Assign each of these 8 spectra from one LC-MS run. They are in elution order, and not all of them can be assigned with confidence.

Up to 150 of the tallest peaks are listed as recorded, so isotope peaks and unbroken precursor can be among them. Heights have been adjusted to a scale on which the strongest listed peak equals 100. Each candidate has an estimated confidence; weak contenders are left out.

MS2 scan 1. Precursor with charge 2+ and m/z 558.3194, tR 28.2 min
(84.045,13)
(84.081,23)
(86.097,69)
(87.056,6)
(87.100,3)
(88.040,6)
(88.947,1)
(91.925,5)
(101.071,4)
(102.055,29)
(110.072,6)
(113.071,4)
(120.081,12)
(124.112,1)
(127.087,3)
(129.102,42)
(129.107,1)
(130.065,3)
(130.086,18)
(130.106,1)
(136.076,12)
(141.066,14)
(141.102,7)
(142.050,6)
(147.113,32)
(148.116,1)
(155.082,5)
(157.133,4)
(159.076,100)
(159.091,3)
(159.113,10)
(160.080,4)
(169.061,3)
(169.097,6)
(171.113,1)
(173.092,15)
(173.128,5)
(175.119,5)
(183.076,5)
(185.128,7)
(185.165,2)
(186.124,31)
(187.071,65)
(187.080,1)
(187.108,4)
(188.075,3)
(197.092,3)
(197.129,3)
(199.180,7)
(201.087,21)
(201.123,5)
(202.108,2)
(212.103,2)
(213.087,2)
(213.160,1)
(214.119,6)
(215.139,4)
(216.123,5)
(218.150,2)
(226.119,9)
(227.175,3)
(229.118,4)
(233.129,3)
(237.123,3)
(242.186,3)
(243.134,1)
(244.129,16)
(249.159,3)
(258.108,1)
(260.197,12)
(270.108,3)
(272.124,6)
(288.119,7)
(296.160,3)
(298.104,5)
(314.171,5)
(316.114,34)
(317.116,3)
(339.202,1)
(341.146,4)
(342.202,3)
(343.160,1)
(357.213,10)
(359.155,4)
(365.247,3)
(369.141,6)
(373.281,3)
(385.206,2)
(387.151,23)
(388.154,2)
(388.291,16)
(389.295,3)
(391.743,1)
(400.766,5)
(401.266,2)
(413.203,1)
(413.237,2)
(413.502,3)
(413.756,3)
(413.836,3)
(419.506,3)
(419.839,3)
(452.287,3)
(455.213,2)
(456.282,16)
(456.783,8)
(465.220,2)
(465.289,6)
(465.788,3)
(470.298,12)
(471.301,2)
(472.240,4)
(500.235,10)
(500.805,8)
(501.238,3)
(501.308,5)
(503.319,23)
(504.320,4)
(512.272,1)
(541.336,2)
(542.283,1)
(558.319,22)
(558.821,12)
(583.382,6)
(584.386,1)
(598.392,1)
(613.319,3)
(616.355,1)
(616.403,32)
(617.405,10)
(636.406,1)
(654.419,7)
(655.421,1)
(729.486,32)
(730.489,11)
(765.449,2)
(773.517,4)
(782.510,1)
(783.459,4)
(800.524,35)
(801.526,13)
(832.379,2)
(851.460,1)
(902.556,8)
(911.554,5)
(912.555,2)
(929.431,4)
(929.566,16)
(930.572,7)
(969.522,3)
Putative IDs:
  N(+0.98)AEALIDKIK (0.99)
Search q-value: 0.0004 | Order not shown by the fragments: none
Fragment matches:
mz,ion
147.11,y1
260.20,y2
388.29,y3
503.32,y4
616.40,y5
729.49,y6
365.25,y6²⁺
800.52,y7
400.77,y7²⁺
929.57,y8
465.29,y8²⁺
500.81,y9²⁺
187.07,b2
316.11,b3
387.15,b4
500.24,b5
613.32,b6
969.52,b9
129.10,y1-H2O
130.09,y1-NH3
242.19,y2-H2O
598.39,y5-H2O
782.51,y7-H2O
911.55,y8-H2O
456.28,y8-H2O²⁺
169.06,b2-H2O
298.10,b3-H2O
369.14,b4-H2O
88.04,a1
159.08,a2
288.12,a3
359.16,a4
472.24,a5
558.32,precursor²⁺
157.13,int AL-CO
173.09,int AE-CO
183.08,int AE-H2O
185.13,int AL
199.18,int LI-CO
201.09,int AE
201.12,int ID-CO
227.18,int LI
229.12,int ID
244.13,int DK
272.12,int AEA
296.16,int EAL-H2O
314.17,int EAL
342.20,int LID
357.21,int IDK
385.21,int AEAL
413.24,int ALID
470.30,int LIDK
84.05,imm. E-H2O
84.08,imm. K-NH3
86.10,imm. L/I
102.06,imm. E
87.10,imm. L/I isotope
148.12,y1 isotope
160.08,a2 isotope
188.08,b2 isotope
317.12,b3 isotope
388.15,b4 isotope
389.30,y3 isotope
401.27,y7²⁺ isotope
456.78,y8-H2O²⁺ isotope
465.79,y8²⁺ isotope
471.30,int LIDK isotope
501.24,b5 isotope
501.31,y9²⁺ isotope
504.32,y4 isotope
558.82,precursor²⁺ isotope
617.41,y5 isotope
730.49,y6 isotope
801.53,y7 isotope
912.56,y8-H2O isotope
930.57,y8 isotope

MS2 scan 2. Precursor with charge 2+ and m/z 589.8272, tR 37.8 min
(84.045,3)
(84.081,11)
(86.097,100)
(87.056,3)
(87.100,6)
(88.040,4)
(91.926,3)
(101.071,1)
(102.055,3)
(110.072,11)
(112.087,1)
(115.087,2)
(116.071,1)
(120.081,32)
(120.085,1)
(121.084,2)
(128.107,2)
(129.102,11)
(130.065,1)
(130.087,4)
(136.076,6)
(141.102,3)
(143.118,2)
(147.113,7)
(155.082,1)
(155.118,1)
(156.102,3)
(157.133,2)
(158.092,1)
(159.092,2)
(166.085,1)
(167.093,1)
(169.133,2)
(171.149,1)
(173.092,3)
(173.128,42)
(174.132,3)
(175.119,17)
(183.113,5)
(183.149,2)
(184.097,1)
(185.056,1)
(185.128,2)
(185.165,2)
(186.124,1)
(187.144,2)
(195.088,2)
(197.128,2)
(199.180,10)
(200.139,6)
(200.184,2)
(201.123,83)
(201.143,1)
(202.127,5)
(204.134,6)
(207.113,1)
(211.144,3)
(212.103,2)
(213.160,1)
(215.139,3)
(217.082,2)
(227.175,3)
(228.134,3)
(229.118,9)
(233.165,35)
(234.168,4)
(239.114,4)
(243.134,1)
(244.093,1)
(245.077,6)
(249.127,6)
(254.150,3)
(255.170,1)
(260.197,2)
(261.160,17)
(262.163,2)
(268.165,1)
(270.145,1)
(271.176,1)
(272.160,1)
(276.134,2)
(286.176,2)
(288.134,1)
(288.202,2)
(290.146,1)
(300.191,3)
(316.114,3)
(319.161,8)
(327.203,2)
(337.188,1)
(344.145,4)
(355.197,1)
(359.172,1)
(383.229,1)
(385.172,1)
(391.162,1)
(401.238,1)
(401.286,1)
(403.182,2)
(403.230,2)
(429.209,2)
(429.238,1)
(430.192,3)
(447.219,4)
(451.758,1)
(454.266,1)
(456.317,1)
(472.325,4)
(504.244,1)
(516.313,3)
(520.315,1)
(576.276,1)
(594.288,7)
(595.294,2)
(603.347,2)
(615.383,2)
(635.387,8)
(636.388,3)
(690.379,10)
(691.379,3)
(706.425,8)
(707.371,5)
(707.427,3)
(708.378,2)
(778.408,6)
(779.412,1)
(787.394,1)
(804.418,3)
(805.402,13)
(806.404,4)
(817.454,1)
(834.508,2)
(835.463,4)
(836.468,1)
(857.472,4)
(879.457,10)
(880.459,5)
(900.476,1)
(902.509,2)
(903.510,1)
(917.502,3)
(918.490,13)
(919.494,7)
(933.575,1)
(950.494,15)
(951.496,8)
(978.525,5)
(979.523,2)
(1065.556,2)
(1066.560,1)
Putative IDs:
  SLVTALFQN(+0.98)GK (0.98)
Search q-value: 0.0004 | Order not shown by the fragments: S1-L2
Fragment matches:
mz,ion
147.11,y1
204.13,y2
319.16,y3
447.22,y4
594.29,y5
707.37,y6
778.41,y7
879.46,y8
978.53,y9
201.12,b2
300.19,b3
401.24,b4
129.10,y1-H2O
130.09,y1-NH3
186.12,y2-H2O
429.21,y4-H2O
430.19,y4-NH3
183.11,b2-H2O
383.23,b4-H2O
454.27,b5-H2O
173.13,a2
155.08,int TA-H2O
157.13,int AL-CO
173.09,int TA
185.13,int AL
185.17,int LV-CO
213.16,int LV
233.17,int LF-CO
244.09,int QN(+0.98)
254.15,int VTA-H2O
261.16,int LF
268.17,int TAL-H2O
272.16,int VTA
276.13,int FQ
286.18,int TAL
391.16,int FQN(+0.98)
504.24,int LFQN(+0.98)
84.05,imm. Q-NH3
84.08,imm. K-NH3
86.10,imm. L/I
101.07,imm. Q
120.08,imm. F
87.10,imm. L/I isotope
121.08,imm. F isotope
174.13,a2 isotope
202.13,b2 isotope
234.17,int LF-CO isotope
262.16,int LF isotope
595.29,y5 isotope
708.38,y6 isotope
779.41,y7 isotope
880.46,y8 isotope
979.52,y9 isotope

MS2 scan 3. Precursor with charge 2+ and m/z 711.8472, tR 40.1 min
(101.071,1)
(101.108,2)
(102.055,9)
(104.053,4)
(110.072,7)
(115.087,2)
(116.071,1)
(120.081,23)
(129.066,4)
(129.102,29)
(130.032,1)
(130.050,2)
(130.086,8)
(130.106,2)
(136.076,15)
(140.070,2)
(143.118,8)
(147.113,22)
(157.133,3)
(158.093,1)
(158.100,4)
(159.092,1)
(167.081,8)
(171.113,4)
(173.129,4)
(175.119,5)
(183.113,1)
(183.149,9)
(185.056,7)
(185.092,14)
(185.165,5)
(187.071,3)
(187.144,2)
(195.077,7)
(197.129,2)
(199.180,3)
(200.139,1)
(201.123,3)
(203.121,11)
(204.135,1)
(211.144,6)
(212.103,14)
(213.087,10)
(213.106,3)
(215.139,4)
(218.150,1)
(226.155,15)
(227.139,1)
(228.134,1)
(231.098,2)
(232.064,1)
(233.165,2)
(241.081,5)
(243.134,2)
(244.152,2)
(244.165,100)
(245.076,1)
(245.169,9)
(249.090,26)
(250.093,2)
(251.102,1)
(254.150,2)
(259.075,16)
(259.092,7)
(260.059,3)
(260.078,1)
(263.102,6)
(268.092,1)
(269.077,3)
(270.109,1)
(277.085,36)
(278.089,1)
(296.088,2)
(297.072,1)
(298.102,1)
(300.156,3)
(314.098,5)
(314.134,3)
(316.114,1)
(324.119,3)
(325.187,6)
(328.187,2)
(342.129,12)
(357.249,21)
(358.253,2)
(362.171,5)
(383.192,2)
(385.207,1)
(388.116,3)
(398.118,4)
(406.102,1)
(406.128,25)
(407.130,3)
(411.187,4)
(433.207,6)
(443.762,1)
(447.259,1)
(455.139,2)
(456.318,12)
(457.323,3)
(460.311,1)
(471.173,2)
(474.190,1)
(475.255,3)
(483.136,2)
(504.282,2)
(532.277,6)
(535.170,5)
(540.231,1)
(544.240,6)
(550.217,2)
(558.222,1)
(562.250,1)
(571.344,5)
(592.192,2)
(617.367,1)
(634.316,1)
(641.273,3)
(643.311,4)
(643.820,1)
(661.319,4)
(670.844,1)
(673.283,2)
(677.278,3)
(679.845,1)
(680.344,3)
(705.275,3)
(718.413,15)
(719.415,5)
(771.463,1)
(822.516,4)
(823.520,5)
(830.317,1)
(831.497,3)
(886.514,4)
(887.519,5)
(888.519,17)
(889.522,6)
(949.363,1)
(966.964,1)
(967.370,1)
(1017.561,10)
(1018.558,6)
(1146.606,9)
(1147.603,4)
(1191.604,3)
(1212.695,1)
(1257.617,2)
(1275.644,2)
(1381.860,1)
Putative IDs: unidentified

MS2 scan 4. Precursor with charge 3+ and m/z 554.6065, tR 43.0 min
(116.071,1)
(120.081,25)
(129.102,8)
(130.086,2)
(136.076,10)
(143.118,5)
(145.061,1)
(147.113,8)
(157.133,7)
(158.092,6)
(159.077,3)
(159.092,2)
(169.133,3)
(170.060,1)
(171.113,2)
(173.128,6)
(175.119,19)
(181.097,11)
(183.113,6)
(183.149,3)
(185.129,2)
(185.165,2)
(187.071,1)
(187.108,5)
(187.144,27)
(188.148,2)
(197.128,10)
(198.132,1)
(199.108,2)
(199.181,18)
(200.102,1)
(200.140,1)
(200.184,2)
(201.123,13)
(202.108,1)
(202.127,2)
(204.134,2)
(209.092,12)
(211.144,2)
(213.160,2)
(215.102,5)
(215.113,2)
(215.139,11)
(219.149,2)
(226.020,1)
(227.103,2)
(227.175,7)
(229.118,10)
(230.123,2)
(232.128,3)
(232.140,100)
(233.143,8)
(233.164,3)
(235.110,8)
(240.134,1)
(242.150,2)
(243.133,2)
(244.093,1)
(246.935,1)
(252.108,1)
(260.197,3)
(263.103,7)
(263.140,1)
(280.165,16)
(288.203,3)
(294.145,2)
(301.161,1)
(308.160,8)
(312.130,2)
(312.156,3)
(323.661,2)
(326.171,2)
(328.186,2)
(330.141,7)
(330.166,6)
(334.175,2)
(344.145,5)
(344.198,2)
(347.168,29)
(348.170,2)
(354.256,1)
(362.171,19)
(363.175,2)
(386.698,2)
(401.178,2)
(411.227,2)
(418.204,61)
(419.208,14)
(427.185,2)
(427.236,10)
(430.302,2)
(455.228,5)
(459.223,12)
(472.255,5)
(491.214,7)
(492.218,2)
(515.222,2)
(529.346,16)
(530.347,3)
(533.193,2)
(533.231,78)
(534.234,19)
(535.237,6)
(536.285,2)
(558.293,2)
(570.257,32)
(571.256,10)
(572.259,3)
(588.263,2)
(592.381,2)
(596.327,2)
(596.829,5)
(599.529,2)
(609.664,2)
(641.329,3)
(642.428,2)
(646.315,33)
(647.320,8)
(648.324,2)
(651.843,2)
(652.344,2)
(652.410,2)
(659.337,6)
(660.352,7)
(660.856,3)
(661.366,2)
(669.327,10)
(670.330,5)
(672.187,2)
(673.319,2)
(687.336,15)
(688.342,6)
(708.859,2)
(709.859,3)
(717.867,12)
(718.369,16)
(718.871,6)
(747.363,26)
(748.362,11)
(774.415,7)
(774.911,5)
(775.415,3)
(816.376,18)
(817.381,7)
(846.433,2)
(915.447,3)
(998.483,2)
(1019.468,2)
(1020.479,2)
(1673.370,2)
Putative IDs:
  EPVFDVEVTLDAN(+0.98)GR (0.99)
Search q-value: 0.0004 | Order not shown by the fragments: E1-P2, F4-D5
Fragment matches:
mz,ion
175.12,y1
232.14,y2
347.17,y3
418.20,y4
533.23,y5
646.32,y6
323.66,y6²⁺
747.36,y7
846.43,y8
227.10,b2
326.17,b3
588.26,b5
687.34,b6
816.38,b7
915.45,b8
158.09,y1-NH3
215.11,y2-NH3
330.14,y3-NH3
401.18,y4-NH3
515.22,y5-H2O
209.09,b2-H2O
308.16,b3-H2O
455.23,b4-H2O
570.26,b5-H2O
669.33,b6-H2O
998.48,b9-H2O
199.11,a2
659.34,a6
159.08,int DA-CO
169.13,int PV-CO
173.13,int VT-CO
183.11,int VT-H2O
187.07,int DA
187.11,int DV-CO
187.14,int TL-CO
197.13,int PV
201.12,int VT
215.10,int DV
215.14,int TL
229.12,int VE
235.11,int FD-CO
244.09,int AN(+0.98)G
263.10,int FD
312.16,int EVT-H2O
328.19,int VEV
330.17,int EVT
344.15,int DVE
344.20,int PVF
362.17,int VFD
459.22,int PVFD
491.21,int FDVE
558.29,int PVFDV
120.08,imm. F
188.15,int TL-CO isotope
198.13,int PV isotope
202.13,int VT isotope
230.12,int VE isotope
233.14,y2 isotope
348.17,y3 isotope
363.18,int VFD isotope
419.21,y4 isotope
492.22,int FDVE isotope
534.23,y5 isotope
535.24,y5 2nd isotope
571.26,b5-H2O isotope
572.26,b5-H2O 2nd isotope
647.32,y6 isotope
648.32,y6 2nd isotope
670.33,b6-H2O isotope
688.34,b6 isotope
748.36,y7 isotope
817.38,b7 isotope

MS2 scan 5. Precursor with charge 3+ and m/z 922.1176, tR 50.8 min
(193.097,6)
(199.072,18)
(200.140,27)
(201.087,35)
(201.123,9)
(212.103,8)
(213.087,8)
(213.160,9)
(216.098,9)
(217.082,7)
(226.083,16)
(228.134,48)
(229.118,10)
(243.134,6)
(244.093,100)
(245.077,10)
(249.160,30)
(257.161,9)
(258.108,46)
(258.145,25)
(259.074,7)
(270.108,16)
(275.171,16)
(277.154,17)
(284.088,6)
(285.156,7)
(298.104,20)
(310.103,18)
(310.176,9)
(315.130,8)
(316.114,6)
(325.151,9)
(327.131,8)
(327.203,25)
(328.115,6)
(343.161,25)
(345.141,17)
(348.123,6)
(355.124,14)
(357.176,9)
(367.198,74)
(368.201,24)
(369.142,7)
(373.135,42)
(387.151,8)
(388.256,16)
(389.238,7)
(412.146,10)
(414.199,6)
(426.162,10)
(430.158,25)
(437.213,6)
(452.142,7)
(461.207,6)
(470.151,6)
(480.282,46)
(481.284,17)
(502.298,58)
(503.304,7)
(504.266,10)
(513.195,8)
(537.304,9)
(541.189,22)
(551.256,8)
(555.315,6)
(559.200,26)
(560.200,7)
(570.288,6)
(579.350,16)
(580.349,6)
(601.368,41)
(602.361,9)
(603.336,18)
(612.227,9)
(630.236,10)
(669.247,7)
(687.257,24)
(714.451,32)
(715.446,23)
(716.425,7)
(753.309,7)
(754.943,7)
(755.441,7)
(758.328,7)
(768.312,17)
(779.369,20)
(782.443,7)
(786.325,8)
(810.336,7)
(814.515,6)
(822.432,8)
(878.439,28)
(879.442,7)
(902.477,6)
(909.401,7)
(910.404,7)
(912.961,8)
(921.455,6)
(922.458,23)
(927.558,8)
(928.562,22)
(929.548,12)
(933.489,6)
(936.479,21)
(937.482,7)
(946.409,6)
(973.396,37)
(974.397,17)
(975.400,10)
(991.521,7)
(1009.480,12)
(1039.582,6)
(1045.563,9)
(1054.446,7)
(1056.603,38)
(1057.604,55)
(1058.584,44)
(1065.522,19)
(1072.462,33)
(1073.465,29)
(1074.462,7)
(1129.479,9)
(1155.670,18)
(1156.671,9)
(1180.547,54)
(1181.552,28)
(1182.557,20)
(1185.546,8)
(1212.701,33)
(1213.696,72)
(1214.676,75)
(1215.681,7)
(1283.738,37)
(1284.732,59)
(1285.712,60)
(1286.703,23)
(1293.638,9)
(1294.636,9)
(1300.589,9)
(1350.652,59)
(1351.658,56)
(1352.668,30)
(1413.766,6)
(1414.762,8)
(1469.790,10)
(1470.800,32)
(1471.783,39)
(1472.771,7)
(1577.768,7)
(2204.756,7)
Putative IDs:
  YLEM(+15.99)AEGYVLNIGLDENNEVIGYK isolated at M+2 (0.95)
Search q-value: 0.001 | Order not shown by the fragments: Y1-L2, E3-E6, N11-I12, N18-E19, Y23-K24
Fragment matches:
mz,ion
310.18,y2
367.20,y3
480.28,y4
579.35,y5
822.43,y7
936.48,y8
1065.52,y9
1180.55,y10
1293.64,y11
1350.65,y12
1577.77,y14
277.15,b2
753.31,b6
810.34,b7
973.40,b8
1072.46,b9
1185.55,b10
909.40,b8-CH4SO
1054.45,b9-H2O
249.16,a2
258.11,int AEG
285.16,int NIG
325.15,int NEV-H2O
327.20,int VLN
343.16,int NEV
348.12,int EM(+15.99)A
461.21,int LEM(+15.99)A
368.20,y3 isotope
481.28,y4 isotope
580.35,y5 isotope
910.40,b8-CH4SO isotope
937.48,y8 isotope
974.40,b8 isotope
975.40,b8 2nd isotope
1073.47,b9 isotope
1074.46,b9 2nd isotope
1181.55,y10 isotope
1182.56,y10 2nd isotope
1294.64,y11 isotope
1351.66,y12 isotope
1352.67,y12 2nd isotope

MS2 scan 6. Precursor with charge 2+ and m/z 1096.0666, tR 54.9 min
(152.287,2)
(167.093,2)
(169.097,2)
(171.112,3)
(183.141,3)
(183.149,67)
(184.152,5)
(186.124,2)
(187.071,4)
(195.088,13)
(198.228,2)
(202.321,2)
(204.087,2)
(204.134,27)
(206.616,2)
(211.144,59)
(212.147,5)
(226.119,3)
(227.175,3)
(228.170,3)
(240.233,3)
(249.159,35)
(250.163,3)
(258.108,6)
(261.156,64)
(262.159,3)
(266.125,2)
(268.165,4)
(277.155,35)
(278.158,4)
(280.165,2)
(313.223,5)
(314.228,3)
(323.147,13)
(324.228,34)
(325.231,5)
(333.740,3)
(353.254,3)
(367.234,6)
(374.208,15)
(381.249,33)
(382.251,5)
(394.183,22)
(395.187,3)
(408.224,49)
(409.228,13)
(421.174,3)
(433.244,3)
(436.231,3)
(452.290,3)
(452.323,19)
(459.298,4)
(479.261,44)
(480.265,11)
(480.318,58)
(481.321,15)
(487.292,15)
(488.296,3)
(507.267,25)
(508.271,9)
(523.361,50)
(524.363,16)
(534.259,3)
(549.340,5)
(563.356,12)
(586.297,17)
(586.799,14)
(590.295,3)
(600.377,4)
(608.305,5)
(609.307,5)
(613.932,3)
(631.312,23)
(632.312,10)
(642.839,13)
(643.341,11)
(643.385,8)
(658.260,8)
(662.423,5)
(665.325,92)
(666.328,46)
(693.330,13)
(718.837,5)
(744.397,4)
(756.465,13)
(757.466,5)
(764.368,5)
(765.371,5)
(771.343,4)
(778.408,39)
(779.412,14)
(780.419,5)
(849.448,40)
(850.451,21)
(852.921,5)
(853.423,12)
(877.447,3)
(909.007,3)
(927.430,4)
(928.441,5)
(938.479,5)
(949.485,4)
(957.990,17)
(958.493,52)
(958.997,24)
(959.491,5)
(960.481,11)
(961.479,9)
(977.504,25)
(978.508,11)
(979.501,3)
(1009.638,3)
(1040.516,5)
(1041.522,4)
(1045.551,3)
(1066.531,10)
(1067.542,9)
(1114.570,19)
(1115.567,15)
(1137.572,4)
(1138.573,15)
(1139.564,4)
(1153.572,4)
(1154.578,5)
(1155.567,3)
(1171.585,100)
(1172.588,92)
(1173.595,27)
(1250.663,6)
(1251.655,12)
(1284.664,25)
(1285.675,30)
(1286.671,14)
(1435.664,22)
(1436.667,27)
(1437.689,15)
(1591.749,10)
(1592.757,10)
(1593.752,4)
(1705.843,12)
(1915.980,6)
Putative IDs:
  YIPILGVC(+47.98)LGHQAIGEAFGGK (0.90)
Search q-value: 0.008 | Order not shown by the fragments: Y1-I2, G6-V7, G20-K21
Fragment matches:
mz,ion
204.13,y2
261.16,y3
408.22,y4
479.26,y5
608.31,y6
665.33,y7
778.41,y8
849.45,y9
977.50,y10
1114.57,y11
1171.59,y12
586.30,y12²⁺
1284.66,y13
642.84,y13²⁺
1435.66,y14
1591.75,y16
852.92,y17²⁺
957.99,y19²⁺
277.16,b2
374.21,b3
487.29,b4
600.38,b5
756.47,b7
186.12,y2-H2O
590.30,y6-H2O
960.48,y10-NH3
1153.57,y12-H2O
949.49,y19-NH3²⁺
249.16,a2
459.30,a4
167.09,int GH-CO
171.11,int LG
183.15,int IP-CO
187.07,int GE
195.09,int GH
211.14,int IP
227.18,int IL
258.11,int GEA
266.13,int HQ
323.15,int GHQ
324.23,int IPI
381.25,int PILG
394.18,int GHQA
421.17,int LGVC(+47.98)
436.23,int LGHQ
480.32,int PILGV
631.31,int PILGVC(+47.98)
184.15,int IP-CO isotope
212.15,int IP isotope
250.16,a2 isotope
262.16,y3 isotope
278.16,b2 isotope
325.23,int IPI isotope
382.25,int PILG isotope
395.19,int GHQA isotope
409.23,y4 isotope
480.27,y5 isotope
481.32,int PILGV isotope
488.30,b4 isotope
586.80,y12²⁺ isotope
632.31,int PILGVC(+47.98) isotope
643.34,y13²⁺ isotope
666.33,y7 isotope
757.47,b7 isotope
779.41,y8 isotope
780.42,y8 2nd isotope
850.45,y9 isotope
961.48,y10-NH3 isotope
978.51,y10 isotope
1115.57,y11 isotope
1154.58,y12-H2O isotope
1172.59,y12 isotope
1173.60,y12 2nd isotope
1285.68,y13 isotope
1286.67,y13 2nd isotope
1436.67,y14 isotope
1592.76,y16 isotope
1593.75,y16 2nd isotope

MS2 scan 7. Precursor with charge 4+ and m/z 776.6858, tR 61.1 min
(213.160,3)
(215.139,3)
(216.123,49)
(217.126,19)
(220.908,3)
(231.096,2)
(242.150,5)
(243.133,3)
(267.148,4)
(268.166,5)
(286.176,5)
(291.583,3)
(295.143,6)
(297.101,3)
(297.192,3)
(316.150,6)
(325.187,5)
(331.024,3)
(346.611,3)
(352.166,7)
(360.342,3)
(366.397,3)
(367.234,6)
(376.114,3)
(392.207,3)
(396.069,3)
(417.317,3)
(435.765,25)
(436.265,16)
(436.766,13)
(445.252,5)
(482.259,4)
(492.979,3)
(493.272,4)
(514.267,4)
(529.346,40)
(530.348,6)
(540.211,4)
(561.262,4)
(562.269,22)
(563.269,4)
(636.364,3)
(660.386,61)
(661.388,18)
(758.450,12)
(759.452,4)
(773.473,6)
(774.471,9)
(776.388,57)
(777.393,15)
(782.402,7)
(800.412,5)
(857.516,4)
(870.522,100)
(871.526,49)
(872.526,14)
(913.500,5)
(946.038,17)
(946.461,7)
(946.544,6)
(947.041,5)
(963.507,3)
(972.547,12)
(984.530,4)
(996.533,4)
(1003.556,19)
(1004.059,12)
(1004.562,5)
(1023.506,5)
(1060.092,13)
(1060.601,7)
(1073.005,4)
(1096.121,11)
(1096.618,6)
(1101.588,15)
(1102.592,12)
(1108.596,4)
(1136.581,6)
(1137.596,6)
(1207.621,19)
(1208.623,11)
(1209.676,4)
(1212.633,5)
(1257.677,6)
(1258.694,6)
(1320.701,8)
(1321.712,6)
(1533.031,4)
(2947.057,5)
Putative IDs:
  IATVDATQIALDC(+57.02)IGRPIPNIPIMGALIR isolated at M+1 (0.90)
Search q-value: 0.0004 | Order not shown by the fragments: I1-T3, V4-Q8, L11-D12, C13-P19, N20-I21, G25-R29
Fragment matches:
mz,ion
529.35,y5
660.39,y6
773.47,y7
870.52,y8
435.77,y8²⁺
946.04,y17²⁺
1060.09,y19²⁺
286.18,b3
800.41,b8
913.50,b9
984.53,b10
1212.63,b12
1003.56,b19²⁺
857.52,y16-NH3²⁺
268.17,b3-H2O
367.23,b4-H2O
482.26,b5-H2O
782.40,b8-H2O
1108.60,b21-NH3²⁺
242.15,int QI
316.15,int TVD
325.19,int IPN
436.27,y8²⁺ isotope
436.77,y8²⁺ 2nd isotope
530.35,y5 isotope
661.39,y6 isotope
774.47,y7 isotope
871.53,y8 isotope
872.53,y8 2nd isotope
946.54,y17²⁺ isotope
947.04,y17²⁺ 2nd isotope
1004.06,b19²⁺ isotope
1004.56,b19²⁺ 2nd isotope
1060.60,y19²⁺ isotope

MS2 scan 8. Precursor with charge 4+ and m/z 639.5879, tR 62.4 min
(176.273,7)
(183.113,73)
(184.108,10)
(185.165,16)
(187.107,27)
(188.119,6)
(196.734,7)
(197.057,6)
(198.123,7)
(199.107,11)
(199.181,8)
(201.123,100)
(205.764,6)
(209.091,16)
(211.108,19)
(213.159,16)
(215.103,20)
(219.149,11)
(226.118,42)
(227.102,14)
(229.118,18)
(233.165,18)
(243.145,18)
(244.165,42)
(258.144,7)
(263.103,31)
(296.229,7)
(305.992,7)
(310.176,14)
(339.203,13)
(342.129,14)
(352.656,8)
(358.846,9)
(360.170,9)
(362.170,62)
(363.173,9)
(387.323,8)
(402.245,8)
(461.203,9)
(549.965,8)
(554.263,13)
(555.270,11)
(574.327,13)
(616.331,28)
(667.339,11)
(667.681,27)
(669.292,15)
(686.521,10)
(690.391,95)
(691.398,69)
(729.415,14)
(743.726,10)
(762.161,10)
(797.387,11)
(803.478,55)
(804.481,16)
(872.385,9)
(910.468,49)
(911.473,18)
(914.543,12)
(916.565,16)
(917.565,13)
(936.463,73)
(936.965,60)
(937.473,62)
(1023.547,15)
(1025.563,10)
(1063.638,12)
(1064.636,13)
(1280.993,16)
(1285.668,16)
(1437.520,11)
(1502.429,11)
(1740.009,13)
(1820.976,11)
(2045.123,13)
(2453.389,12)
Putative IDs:
  EVVLNKPEDFVNFIIKDFMEK isolated at M+1 (0.85)
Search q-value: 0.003 | Order not shown by the fragments: E1-V2, V3-N5, P7-F13, F18-K21
Fragment matches:
mz,ion
554.26,y4
669.29,y5
797.39,y6
910.47,y7
1023.55,y8
936.46,y15²⁺
667.34,y16³⁺
229.12,b2
258.14,y2-H2O
211.11,b2-H2O
310.18,b3-H2O
201.12,a2
342.13,int PED
362.17,int DFV
363.17,int DFV isotope
555.27,y4 isotope
911.47,y7 isotope
936.97,y15²⁺ isotope
937.47,y15²⁺ 2nd isotope

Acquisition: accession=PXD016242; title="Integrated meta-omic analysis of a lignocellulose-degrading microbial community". A cellulose-degrading, methane-producing microbial consortium (SEM1b) enriched from a biogas reactor was grown on spruce cellulose and sampled over its life cycle at eight time points in triplicate flasks. Metaproteomics, with metatranscriptomics and metabolomics, was used to estimate absolute protein and RNA levels and protein-to-RNA ratios per population over time. Sample conditions: organism: SEM1b microbial consortium (Ruminiclostridium thermocellum, Coprothermobacter proteolyticus, Methanothermobacter thermautotrophicus and others); material: cells from culture; medium: spruce cellulose medium; time: 13 h. Proteolytic enzyme: trypsin. Fragmentation: HCD; instrument: Q Exactive.